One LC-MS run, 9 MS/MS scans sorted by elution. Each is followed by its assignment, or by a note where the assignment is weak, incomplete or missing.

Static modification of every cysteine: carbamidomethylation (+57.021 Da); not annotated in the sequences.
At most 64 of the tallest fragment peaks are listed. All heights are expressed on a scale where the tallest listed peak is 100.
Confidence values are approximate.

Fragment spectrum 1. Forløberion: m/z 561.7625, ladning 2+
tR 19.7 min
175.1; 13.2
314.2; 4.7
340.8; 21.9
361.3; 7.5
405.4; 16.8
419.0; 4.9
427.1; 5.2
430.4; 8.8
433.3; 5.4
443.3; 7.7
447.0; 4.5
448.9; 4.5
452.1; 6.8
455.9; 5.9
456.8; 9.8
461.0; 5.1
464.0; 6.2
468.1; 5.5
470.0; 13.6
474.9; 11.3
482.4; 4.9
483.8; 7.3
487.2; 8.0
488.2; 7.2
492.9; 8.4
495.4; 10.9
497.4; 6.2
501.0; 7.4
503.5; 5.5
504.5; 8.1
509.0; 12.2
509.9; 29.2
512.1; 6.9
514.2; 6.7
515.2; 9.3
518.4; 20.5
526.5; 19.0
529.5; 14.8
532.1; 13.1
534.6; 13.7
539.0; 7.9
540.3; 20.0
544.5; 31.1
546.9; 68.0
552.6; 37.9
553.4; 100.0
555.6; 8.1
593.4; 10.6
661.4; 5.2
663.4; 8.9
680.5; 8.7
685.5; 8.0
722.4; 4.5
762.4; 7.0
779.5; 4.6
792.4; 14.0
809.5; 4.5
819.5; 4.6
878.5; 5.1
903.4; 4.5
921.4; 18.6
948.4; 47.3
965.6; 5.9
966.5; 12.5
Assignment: SPEEYRGER
ID confidence: 95%
Calculated monoisotopic mass: 1121.5102 Da | Precursor mass error: +0.3 ppm | Bond coverage: 7 of 8 | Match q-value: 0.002
Identified fragments: b8+ 948.4, precursor-H2O++ 552.6, y5++ 340.8, y8++ 518.4, y7-NH3+ 921.4, y6++ 405.4, y6-NH3+ 792.4, y7++ 470.0, y1+ 175.1, b8++ 474.9, y5-NH3+ 663.4, y5+ 680.5, b4+ 443.3, y3+ 361.3, b6+ 762.4, b3+ 314.2, b7+ 819.5, y6+ 809.5

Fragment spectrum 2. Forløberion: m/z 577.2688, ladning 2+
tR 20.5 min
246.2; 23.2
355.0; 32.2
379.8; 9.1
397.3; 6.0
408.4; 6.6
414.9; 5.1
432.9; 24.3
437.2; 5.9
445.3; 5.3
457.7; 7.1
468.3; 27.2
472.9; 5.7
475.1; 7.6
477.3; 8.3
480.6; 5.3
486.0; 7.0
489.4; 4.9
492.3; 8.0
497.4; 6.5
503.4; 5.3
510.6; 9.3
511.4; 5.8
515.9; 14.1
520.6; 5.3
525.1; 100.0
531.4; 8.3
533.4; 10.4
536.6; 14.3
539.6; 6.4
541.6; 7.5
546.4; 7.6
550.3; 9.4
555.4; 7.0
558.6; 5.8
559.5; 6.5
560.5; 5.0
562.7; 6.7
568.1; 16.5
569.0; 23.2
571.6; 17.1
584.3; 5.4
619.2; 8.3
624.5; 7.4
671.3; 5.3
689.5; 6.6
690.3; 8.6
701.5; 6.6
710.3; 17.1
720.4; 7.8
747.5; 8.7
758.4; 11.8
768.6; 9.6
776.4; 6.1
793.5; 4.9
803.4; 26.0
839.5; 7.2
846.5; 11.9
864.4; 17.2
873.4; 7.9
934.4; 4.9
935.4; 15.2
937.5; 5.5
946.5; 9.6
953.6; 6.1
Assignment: no peptide assigned

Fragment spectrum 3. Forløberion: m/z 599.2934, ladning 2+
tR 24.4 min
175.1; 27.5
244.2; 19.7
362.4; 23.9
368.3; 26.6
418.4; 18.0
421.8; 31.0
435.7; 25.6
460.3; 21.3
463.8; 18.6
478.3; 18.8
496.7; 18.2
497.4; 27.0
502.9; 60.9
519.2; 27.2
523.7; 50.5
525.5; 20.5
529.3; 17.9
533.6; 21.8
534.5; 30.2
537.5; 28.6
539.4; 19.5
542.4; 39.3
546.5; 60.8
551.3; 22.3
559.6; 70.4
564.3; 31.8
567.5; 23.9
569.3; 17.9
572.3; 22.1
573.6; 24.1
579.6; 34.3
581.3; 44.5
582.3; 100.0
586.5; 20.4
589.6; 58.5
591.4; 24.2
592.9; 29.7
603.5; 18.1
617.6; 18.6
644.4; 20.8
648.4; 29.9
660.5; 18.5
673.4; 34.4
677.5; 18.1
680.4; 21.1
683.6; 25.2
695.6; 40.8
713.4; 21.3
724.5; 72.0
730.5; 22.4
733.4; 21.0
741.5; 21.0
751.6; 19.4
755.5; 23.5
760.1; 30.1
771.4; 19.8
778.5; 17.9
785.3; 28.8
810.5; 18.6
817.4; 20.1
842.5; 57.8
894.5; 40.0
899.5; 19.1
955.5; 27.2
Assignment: unknown

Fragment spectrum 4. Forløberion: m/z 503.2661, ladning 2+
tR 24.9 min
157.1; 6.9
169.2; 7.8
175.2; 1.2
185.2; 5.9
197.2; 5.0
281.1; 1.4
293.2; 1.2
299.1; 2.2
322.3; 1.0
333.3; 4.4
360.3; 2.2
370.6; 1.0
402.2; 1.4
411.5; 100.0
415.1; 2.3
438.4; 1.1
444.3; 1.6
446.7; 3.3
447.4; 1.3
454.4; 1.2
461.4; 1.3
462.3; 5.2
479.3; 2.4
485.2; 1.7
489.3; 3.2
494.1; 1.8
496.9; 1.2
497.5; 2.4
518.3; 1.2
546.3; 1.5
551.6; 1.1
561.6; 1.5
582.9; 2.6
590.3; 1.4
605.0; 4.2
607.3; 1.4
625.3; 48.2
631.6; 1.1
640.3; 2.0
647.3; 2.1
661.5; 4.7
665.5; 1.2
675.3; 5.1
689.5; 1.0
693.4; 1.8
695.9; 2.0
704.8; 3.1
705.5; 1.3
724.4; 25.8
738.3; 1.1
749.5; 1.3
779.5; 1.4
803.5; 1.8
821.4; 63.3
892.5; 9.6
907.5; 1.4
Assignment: IAPVYEGEK
ID confidence: 95%
Calculated monoisotopic mass: 1004.5179 Da | Precursor mass error: -0.2 ppm | Bond coverage: 6 of 8 | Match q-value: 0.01
Identified fragments: y7++ 411.5, y7+ 821.4, y5+ 625.3, y6+ 724.4, y8+ 892.5, a2+ 157.1, b2+ 185.2, y4+ 462.3, y3+ 333.3

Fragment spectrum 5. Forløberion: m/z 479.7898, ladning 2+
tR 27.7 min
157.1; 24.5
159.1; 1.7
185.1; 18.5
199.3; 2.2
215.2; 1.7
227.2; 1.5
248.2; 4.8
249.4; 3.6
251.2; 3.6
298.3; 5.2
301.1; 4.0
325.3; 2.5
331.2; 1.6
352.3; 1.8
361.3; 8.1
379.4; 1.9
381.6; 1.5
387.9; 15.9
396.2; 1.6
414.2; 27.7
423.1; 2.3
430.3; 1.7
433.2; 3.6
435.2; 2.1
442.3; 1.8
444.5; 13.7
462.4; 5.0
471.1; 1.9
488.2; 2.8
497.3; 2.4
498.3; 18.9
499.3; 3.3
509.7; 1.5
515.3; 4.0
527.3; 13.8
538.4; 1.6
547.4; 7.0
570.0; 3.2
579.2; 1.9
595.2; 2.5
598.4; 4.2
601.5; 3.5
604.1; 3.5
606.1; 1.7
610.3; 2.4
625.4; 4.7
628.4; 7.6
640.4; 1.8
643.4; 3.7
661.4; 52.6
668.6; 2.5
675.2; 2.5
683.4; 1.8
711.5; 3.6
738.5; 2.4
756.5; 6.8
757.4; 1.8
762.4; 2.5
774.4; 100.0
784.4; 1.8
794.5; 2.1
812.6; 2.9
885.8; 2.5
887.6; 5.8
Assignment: unknown

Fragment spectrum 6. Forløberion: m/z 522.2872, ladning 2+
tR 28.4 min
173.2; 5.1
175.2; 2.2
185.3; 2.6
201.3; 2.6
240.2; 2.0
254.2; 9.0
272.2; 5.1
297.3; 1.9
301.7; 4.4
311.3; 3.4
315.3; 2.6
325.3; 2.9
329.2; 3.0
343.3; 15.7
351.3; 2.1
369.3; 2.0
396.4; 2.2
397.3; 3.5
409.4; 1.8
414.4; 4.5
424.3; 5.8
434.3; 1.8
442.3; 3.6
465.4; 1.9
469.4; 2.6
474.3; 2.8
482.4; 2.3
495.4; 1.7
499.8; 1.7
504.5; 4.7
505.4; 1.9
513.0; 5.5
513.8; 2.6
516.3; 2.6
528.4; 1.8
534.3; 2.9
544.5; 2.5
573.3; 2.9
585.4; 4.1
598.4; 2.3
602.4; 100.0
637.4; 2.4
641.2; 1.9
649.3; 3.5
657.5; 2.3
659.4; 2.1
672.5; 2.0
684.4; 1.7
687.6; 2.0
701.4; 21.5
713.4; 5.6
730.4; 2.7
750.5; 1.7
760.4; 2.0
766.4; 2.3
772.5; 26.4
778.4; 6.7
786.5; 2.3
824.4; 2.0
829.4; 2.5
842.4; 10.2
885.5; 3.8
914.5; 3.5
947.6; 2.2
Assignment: GTIAVPAAGMR
ID confidence: 98%
Calculated monoisotopic mass: 1042.5593 Da | Precursor mass error: +0.5 ppm | Bond coverage: 5 of 10 | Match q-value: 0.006
Identified fragments: y6+ 602.4, y8+ 772.5, y7+ 701.4, b4+ 343.3, b3-H2O+ 254.2, b5-H2O+ 424.3, b3+ 272.2, a5+ 414.4, y6++ 301.7, y9+ 885.5, b5+ 442.3, b4-H2O+ 325.3, a4+ 315.3, y1+ 175.2

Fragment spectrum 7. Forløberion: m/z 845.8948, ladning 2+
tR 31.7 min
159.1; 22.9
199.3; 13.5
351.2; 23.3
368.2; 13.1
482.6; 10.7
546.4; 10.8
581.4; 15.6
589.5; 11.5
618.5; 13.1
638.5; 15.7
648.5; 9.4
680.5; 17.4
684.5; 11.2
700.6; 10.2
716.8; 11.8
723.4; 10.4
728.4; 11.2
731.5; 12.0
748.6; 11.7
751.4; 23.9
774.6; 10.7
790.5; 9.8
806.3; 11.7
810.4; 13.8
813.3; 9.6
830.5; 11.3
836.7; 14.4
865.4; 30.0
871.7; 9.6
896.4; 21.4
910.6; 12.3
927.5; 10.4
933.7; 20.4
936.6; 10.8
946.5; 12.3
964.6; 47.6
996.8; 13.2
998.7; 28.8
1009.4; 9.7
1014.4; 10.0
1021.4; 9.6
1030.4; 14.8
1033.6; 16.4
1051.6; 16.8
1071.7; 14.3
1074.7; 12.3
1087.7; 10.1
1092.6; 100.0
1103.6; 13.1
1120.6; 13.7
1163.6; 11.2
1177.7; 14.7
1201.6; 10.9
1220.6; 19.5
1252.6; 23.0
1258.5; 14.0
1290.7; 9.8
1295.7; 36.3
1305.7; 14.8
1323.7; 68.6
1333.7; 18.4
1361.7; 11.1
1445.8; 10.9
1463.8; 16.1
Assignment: HVTGQDINVSSGGAWY
ID confidence: 90%
Calculated monoisotopic mass: 1689.7747 Da | Precursor mass error: +0.2 ppm | Bond coverage: 7 of 15 | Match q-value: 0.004
Identified fragments: b14+ 1323.7, b9+ 964.6, a14+ 1295.7, b8+ 865.4, b7+ 751.4, b13+ 1252.6, imm(W) 159.1, b10+ 1051.6, b10-H2O+ 1033.6, b6+ 638.5, b14-H2O+ 1305.7, b12-H2O+ 1177.7, b11-H2O+ 1120.6, y2+ 368.2, b9-H2O+ 946.5, a7+ 723.4

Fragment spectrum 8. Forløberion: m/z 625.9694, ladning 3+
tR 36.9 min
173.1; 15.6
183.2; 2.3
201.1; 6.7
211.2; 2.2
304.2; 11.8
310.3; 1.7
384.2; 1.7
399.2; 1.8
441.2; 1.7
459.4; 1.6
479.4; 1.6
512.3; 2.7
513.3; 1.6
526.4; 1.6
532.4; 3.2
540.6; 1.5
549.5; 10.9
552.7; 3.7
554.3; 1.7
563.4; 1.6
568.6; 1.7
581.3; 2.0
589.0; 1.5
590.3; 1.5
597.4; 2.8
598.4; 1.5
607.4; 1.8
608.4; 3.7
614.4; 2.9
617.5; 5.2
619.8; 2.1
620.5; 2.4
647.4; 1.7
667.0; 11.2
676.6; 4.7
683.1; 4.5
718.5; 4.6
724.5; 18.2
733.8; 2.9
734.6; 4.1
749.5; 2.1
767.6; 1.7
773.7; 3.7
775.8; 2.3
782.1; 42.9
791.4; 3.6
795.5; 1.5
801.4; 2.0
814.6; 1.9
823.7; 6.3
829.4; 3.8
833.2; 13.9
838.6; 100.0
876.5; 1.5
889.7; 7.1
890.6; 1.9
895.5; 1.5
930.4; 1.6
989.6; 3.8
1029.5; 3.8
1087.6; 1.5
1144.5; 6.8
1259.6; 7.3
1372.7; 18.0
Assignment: SILDDVESVRDDLDER
ID confidence: 99%
Calculated monoisotopic mass: 1874.8858 Da | Precursor mass error: +0.3 ppm | Bond coverage: 8 of 15 | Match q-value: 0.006
Identified fragments: y14++ 838.6, y13++ 782.1, y12++ 724.5, a2+ 173.1, y2+ 304.2, y11++ 667.0, b2+ 201.1, y10++ 617.5, y14-H2O++ 829.4, y9++ 552.7, y10-H2O++ 608.4, y4+ 532.4, b2-H2O+ 183.2

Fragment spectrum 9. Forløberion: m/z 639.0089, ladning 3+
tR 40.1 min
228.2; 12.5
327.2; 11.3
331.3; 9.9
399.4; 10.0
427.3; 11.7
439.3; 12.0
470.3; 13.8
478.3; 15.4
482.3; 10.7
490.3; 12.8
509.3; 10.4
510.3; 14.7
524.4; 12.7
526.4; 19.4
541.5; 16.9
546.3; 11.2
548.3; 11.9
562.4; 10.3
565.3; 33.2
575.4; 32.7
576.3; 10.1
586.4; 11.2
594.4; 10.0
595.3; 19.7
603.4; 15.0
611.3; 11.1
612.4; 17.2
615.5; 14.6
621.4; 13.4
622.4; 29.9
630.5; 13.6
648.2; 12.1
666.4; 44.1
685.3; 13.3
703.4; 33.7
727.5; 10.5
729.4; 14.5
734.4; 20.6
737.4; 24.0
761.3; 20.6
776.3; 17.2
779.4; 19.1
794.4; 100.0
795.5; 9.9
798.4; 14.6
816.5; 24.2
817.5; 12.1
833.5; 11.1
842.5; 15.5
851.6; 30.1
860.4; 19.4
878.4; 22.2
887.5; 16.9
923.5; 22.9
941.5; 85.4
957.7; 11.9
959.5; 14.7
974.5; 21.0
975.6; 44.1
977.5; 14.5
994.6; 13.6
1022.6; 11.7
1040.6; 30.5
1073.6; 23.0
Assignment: GGLVDTDALVSALQTEGIR
ID confidence: 98%
Calculated monoisotopic mass: 1914.0058 Da | Precursor mass error: -0.5 ppm | Bond coverage: 10 of 18 | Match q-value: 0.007
Identified fragments: y15++ 794.4, b10+ 941.5, y6+ 703.4, y5+ 575.4, y7+ 816.5, y14++ 737.4, y10+ 1073.6, b10-H2O+ 923.5, y9+ 974.5, y8+ 887.5, b12-H2O++ 541.5, b9+ 842.5, b8+ 729.4, b3+ 228.2, y7+ iso1 817.5, b4+ 327.2, y5+ iso1 576.3

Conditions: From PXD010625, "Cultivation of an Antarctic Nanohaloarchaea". The sample: run type: fraction series; organism: Candidatus Nanohaloarchaeum antarcticus with Halorubrum lacusprofundi (enrichment co-culture); material: cells (whole cell protein extract); extract: SDS-PAGE gel slice, in-gel trypsin digest; fraction: gel slice below 52 kDa. Digested with trypsin. Measured on Orbitrap Fusion Lumos. Expect fragment mass errors of up to 0.5 m/z.